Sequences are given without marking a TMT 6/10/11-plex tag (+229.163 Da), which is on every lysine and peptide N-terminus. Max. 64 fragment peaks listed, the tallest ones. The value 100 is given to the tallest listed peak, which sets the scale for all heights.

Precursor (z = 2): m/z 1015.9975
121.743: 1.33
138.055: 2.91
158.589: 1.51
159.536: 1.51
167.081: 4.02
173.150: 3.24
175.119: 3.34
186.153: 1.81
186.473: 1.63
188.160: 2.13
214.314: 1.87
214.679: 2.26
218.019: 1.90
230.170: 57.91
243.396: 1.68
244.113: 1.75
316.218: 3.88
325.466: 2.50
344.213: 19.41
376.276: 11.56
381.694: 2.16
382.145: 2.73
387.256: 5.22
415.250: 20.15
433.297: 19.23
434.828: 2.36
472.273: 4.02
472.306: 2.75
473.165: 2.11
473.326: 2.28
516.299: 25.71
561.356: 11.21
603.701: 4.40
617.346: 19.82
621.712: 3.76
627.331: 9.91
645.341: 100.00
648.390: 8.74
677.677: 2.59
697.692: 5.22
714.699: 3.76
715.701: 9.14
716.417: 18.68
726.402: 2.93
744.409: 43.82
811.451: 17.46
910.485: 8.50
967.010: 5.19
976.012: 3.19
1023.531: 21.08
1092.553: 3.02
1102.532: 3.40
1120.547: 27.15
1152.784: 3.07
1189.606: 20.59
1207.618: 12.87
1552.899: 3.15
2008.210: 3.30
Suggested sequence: NATEVPS(ph)PDYSQGK (0.99)
Chemical formula: C79[13C]8H138N19[15N]2O32P; Calculated mass: 2029.9763 Da; Cleavages seen: 11 of 13; Neutral mass: 2029.980 Da
Assignments: 376.276 y1, 433.297 y2, 561.356 y3, 648.390 y4, 811.451 y5, 1023.531 y7, 344.213 b1, 415.250 b2, 516.299 b3, 645.341 b4, 744.409 b5, 1092.553 y8-H3PO4, 1189.606 y9-H3PO4, 627.331 b4-H2O, 726.402 b5-H2O, 910.485 b7-H3PO4, 316.218 a1, 387.256 a2, 617.346 a4, 716.417 a5, 967.010 p-H3PO4 2+, 230.170 whole tag

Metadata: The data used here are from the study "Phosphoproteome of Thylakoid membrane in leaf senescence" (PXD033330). Species: Arabidopsis thaliana. The protein sample was treated with trypsin for digestion. Spectra were acquired on Q Exactive.